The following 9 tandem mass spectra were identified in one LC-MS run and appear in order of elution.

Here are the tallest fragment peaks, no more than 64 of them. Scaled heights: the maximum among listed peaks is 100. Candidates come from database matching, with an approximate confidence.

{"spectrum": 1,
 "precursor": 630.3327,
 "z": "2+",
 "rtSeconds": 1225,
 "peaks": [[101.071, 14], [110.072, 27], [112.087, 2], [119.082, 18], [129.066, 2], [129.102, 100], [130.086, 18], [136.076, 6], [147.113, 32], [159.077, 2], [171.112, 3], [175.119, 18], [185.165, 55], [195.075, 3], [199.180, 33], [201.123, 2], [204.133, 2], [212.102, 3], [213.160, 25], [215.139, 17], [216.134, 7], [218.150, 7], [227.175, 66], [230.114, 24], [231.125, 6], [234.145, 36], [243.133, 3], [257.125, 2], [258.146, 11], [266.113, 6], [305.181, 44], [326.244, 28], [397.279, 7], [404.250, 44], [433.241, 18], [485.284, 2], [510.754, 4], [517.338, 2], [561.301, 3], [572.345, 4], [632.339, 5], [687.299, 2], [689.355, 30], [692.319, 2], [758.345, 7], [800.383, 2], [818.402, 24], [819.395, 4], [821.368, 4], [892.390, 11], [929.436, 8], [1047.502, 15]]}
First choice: LVTQEGAQSQAK
Chance of being right: 99%
Runners-up: n/a
Assigned peaks: 147.11 [y1], 218.15 [y2], 433.24 [y4], 561.30 [y5], 632.34 [y6], 689.36 [y7], 818.40 [y8], 1047.50 [y10], 213.16 [b2], 129.10 [y1-18], 130.09 [y1-17], 201.12 [y2-17], 800.38 [y8-18], 929.44 [y9-17], 185.17 [a2], 257.13 [int GAQ], 101.07 [imm(Q)]

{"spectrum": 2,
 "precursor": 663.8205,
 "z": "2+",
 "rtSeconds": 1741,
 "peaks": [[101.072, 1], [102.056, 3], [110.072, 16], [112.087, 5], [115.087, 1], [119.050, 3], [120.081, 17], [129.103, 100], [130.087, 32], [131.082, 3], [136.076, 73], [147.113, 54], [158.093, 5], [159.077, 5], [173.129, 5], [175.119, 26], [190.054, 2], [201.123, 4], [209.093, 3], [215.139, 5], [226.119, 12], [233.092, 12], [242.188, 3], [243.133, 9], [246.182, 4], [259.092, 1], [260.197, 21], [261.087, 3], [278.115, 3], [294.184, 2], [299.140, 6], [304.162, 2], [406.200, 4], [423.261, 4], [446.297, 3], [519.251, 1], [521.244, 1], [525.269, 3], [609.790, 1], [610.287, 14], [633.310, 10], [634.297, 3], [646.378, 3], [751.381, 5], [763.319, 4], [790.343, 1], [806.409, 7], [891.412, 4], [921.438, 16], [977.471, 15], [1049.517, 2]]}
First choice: YNKDC[+57.0215]AESVIK
Chance of being right: 99%
Runners-up: n/a
Assigned peaks: 147.11 [y1], 260.20 [y2], 446.30 [y4], 646.38 [y6], 806.41 [y7], 921.44 [y8], 525.27 [y9^2+], 278.12 [b2], 129.10 [y1-18], 130.09 [y1-17], 242.19 [y2-18], 261.09 [b2-17], 102.06 [imm(E)], 136.08 [imm(Y)]

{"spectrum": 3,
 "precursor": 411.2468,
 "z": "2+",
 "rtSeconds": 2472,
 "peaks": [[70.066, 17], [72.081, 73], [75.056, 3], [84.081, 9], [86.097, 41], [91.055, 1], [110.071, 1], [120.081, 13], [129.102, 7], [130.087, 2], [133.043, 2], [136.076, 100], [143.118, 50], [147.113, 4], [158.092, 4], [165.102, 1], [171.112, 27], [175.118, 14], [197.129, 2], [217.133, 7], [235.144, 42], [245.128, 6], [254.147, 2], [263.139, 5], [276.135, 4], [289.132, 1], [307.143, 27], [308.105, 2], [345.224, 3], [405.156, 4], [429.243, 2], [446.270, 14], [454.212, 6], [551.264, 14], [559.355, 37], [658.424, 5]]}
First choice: YVLTGIR
Chance of being right: 99%
Runners-up: n/a
Assigned peaks: 175.12 [y1], 345.22 [y3], 446.27 [y4], 559.36 [y5], 658.42 [y6], 263.14 [b2], 158.09 [y1-17], 429.24 [y4-17], 245.13 [b2-18], 235.14 [a2], 143.12 [int GI-28], 171.11 [int GI], 72.08 [imm(V)], 86.10 [imm(L/I)], 136.08 [imm(Y)]

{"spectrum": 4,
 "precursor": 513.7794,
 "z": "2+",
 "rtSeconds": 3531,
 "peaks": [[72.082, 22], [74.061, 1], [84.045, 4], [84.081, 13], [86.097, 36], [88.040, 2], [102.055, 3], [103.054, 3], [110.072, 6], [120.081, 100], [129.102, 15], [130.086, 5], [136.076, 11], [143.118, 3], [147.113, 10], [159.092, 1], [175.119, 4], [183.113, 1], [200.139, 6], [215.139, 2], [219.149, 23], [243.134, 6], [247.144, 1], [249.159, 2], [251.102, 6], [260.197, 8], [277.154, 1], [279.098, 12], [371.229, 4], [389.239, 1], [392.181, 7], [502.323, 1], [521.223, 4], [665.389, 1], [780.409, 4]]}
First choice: FVDYLEIK
Chance of being right: 99%
Runners-up: n/a
Assigned peaks: 147.11 [y1], 260.20 [y2], 389.24 [y3], 502.32 [y4], 665.39 [y5], 780.41 [y6], 247.14 [b2], 129.10 [y1-18], 130.09 [y1-17], 371.23 [y3-18], 219.15 [a2], 215.14 [int LE-28], 243.13 [int LE], 249.16 [int YL-28], 251.10 [int DY-28], 277.15 [int YL], 279.10 [int DY], 392.18 [int DYL], 521.22 [int DYLE], 72.08 [imm(V)], 84.05 [imm(E-18)], 84.08 [imm(K-17)], 86.10 [imm(L/I)], 88.04 [imm(D)], 102.06 [imm(E)], 120.08 [imm(F)], 136.08 [imm(Y)]

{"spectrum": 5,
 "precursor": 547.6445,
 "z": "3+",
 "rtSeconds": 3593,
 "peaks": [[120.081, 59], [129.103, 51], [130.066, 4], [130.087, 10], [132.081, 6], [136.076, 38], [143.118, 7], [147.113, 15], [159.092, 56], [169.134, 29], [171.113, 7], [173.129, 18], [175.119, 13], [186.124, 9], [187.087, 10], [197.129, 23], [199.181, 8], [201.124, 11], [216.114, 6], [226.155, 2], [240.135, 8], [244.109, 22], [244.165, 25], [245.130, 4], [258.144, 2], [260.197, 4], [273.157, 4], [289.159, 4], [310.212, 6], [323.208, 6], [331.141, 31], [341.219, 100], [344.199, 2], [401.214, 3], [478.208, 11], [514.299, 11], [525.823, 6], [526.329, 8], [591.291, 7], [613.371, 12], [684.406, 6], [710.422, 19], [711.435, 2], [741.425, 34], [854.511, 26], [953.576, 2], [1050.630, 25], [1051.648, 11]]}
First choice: ISGWFPVLGASGKPPK
Chance of being right: 99%
Runners-up: n/a
Assigned peaks: 147.11 [y1], 244.17 [y2], 341.22 [y3], 171.11 [y3^2+], 526.33 [y5], 613.37 [y6], 684.41 [y7], 741.43 [y8], 854.51 [y9], 953.58 [y10], 1050.63 [y11], 525.82 [y11^2+], 201.12 [b2], 258.14 [b3], 591.29 [b5], 129.10 [y1-18], 130.09 [y1-17], 226.16 [y2-18], 323.21 [y3-18], 240.14 [b3-18], 173.13 [a2], 169.13 [int PV-28], 186.12 [int GK], 197.13 [int PV], 216.11 [int GW-28], 244.11 [int GW], 245.13 [int FP], 273.16 [int SGK], 310.21 [int PVL], 331.14 [int SGW], 344.20 [int FPV], 478.21 [int SGWF], 120.08 [imm(F)], 159.09 [imm(W)]

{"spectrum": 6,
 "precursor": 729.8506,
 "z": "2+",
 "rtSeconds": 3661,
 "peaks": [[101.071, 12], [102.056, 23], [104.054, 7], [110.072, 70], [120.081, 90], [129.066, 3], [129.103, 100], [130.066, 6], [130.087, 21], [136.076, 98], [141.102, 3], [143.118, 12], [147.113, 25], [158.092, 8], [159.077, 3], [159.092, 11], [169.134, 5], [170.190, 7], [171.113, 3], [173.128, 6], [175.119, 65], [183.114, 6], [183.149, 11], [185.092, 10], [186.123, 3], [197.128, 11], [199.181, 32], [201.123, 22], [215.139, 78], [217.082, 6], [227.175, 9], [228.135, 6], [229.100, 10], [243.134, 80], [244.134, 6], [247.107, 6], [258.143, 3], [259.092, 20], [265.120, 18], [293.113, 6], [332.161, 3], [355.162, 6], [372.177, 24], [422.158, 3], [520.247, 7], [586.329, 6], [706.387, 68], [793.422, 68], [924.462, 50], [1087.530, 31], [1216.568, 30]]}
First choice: IEEYMSPSFLSR
Chance of being right: 99%
Runners-up: n/a
Assigned peaks: 175.12 [y1], 706.39 [y6], 793.42 [y7], 924.46 [y8], 1087.53 [y9], 1216.57 [y10], 243.13 [b2], 372.18 [b3], 158.09 [y1-17], 215.14 [a2], 173.13 [int LS-28], 183.11 [int LS-18], 185.09 [int SP], 201.12 [int LS], 259.09 [int EE], 265.12 [int EY-28], 293.11 [int EY], 332.16 [int PSF], 422.16 [int EEY], 102.06 [imm(E)], 104.05 [imm(M)], 120.08 [imm(F)], 136.08 [imm(Y)]

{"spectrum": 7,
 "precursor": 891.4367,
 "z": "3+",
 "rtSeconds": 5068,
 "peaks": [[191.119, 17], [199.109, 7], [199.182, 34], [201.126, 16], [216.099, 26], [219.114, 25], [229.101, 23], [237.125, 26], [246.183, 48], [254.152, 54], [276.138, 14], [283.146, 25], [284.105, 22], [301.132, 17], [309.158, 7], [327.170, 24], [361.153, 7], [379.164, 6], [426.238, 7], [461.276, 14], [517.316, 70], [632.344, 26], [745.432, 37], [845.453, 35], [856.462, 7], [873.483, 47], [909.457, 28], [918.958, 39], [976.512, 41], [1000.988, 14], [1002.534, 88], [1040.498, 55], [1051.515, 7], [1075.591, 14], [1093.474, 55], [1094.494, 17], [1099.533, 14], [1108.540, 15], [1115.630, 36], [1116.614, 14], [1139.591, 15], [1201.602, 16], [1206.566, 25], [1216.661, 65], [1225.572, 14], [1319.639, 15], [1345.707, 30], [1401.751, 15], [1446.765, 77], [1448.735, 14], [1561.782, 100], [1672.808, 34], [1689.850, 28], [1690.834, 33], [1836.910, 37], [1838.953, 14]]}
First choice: ASIWNTYFQDTETIEQIDRDVK
Chance of being right: 99%
Runners-up: n/a
Assigned peaks: 246.18 [y2], 517.32 [y4], 632.34 [y5], 745.43 [y6], 873.48 [y7], 1002.53 [y8], 1115.63 [y9], 1216.66 [y10], 1345.71 [y11], 1446.77 [y12], 1561.78 [y13], 1689.85 [y14], 1836.91 [y15], 918.96 [y15^2+], 856.46 [y7-17], 1672.81 [y14-17], 1099.53 [y18-17^2+], 254.15 [b3-18], 1094.49 [b9-17], 201.13 [int SI], 216.10 [int NT], 276.14 [int FQ], 301.13 [int WN], 361.15 [int NTY-18], 379.16 [int NTY]

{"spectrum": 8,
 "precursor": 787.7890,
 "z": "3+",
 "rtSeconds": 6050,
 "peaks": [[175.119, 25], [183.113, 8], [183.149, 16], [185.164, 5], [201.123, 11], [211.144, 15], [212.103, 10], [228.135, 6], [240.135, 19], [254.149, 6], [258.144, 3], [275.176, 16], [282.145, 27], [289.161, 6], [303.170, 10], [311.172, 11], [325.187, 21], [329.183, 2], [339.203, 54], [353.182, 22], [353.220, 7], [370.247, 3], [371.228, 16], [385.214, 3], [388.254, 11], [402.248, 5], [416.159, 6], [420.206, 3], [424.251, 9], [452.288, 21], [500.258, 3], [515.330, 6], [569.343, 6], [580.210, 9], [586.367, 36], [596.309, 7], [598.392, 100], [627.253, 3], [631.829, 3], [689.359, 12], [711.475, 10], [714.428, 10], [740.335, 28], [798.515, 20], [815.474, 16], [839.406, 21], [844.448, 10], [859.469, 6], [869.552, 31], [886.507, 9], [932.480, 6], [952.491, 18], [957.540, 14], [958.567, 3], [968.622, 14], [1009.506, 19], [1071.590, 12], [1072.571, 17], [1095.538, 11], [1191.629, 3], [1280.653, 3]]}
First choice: WGGDPNIVLGVTALVASIPIQLK
Chance of being right: 99%
Runners-up: n/a
Assigned peaks: 388.25 [y3], 598.39 [y5], 711.48 [y6], 798.52 [y7], 869.55 [y8], 968.62 [y9], 416.16 [b4], 627.25 [b6], 740.34 [b7], 839.41 [b8], 952.49 [b9], 1009.51 [b10], 1280.65 [b13], 370.25 [y3-18], 371.23 [y3-17], 1191.63 [b12-18], 240.14 [int GVT-18], 258.14 [int GVT], 325.19 [int PNI], 329.18 [int GVTA], 339.20 [int PIQ], 452.29 [int IPIQ]

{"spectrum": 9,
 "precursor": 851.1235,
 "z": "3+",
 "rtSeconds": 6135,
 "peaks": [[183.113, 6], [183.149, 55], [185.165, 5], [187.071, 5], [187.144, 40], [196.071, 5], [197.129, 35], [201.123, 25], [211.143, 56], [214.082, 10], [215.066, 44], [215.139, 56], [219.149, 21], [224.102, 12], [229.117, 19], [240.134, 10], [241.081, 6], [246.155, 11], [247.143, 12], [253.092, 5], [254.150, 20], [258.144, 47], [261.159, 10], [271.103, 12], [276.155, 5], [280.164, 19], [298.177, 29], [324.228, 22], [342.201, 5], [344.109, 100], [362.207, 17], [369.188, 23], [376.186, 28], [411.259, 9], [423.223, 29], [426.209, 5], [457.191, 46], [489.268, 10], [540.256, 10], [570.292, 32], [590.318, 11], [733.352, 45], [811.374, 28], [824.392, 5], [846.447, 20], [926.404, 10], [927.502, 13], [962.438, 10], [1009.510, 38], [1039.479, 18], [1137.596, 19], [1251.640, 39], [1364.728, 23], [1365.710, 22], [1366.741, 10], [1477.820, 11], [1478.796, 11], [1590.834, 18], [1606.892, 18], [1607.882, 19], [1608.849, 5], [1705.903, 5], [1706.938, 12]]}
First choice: GSSGPVTLFVEILNKYIYFFEK
Chance of being right: 99%
Runners-up: n/a
Assigned peaks: 276.16 [y2], 423.22 [y3], 570.29 [y4], 733.35 [y5], 1009.51 [y7], 1137.60 [y8], 1251.64 [y9], 1364.73 [y10], 1477.82 [y11], 846.45 [b9], 1705.90 [b16], 258.14 [y2-18], 214.08 [b3-18], 271.10 [b4-18], 927.50 [b10-18], 254.15 [int GPV], 280.16 [int PVT-18], 298.18 [int PVT], 342.20 [int VEI], 362.21 [int TLF], 376.19 [int FVE], 411.26 [int PVTL], 489.27 [int LFVE]

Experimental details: The sample was prepared from Arabidopsis thaliana. The sample: strain: Col-0; material: roots; treatment: naphthyl acetic acid; dose: 5 µM; time: 3 days after treatment (17 days growth); medium: 0.3x Murashige and Skoog, 1% sucrose, liquid; extract: anti-GFP co-immunoprecipitation of crosslinked microsomes. The peptides result from digestion with trypsin. The mass spectrometer was Q Exactive.